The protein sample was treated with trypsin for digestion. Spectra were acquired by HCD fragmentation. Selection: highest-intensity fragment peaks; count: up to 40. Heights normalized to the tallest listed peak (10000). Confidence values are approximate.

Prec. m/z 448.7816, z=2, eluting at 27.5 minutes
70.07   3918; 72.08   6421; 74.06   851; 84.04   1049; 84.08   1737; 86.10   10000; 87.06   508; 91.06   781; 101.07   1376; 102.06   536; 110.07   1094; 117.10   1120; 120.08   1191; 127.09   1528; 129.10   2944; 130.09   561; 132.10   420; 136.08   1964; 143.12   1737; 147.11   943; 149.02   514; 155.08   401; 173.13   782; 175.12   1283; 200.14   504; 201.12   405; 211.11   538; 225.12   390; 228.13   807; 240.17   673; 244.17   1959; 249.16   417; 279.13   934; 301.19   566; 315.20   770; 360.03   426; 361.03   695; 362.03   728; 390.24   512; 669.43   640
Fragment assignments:
70.07: immonium P
72.08: immonium V
84.04: immonium Q-NH3
84.08: immonium K-NH3
86.10: immonium L/I
101.07: immonium Q
129.10: y(1)-H2O
130.09: y(1)-NH3
147.11: y(1)
200.14: a(2)
211.11: b(2)-NH3
228.13: b(2)
244.17: y(2)
315.20: y(3)
669.43: y(6)
Peptide: VQQILAPK 55%
Measured neutral mass: 895.549 Da